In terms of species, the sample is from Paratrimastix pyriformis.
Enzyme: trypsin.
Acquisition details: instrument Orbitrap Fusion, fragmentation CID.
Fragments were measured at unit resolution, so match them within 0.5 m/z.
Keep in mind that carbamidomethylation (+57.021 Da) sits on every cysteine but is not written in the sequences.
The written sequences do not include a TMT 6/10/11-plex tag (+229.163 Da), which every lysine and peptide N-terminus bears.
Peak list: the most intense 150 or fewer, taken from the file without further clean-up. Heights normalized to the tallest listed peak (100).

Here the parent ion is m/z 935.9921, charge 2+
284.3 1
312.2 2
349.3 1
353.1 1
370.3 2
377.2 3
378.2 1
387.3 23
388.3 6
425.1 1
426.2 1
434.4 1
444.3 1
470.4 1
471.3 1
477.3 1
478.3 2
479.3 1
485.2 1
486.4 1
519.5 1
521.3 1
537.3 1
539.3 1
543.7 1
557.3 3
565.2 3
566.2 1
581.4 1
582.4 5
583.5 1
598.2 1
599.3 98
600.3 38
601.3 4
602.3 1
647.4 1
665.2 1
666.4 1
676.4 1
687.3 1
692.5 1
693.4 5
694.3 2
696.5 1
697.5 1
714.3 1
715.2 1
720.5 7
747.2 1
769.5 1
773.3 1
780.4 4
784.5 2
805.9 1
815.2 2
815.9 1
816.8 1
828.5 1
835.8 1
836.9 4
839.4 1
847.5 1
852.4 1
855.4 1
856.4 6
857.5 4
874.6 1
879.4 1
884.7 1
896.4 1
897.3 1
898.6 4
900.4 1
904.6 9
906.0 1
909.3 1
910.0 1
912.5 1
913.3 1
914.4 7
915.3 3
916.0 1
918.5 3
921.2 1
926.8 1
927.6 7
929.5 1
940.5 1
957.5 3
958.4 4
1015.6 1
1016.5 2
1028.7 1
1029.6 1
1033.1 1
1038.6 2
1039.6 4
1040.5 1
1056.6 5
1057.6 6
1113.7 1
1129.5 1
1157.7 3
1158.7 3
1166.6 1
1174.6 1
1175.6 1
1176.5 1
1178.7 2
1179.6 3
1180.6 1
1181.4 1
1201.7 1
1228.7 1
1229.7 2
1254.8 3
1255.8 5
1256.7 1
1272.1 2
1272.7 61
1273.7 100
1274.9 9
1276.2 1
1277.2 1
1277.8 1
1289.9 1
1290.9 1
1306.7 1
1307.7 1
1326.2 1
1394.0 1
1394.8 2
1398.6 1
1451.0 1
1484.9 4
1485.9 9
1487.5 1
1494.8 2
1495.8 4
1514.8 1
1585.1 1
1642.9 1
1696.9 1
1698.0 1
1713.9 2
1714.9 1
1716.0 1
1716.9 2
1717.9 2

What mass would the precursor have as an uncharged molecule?
1869.970 Da, where the mass equals 2 times (m/z − 1.00728).

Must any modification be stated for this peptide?
No modification to report.

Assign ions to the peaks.
y3 +VLR (387.3) | y5 +PD (599.3) | y8 +VTD (914.4) | y10 +YT (1178.7) | b1 +F (377.2) | b3 +TS (565.2) | b4 +Q (693.4) | b5 +Y (856.4) | b6 +T (957.5) | b7 +V (1056.6) | b8 +T (1157.7) | b9 +D (1272.7) | b11 +PD (1484.9) | y5-17 (582.4) | b7-17 (1039.6) | b9-18 (1254.8) | b9-17 (1255.8) | b1 13C (378.2) | y3 13C (388.3) | b3 13C (566.2) | y5-17 13C (583.5) | y5 13C (600.3) | b4 13C (694.3) | b5 13C (857.5) | y8 13C (915.3) | b7-17 13C (1040.5) | b9-17 13C (1256.7)

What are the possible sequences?
FTSQYTVTDPDVLR, near certain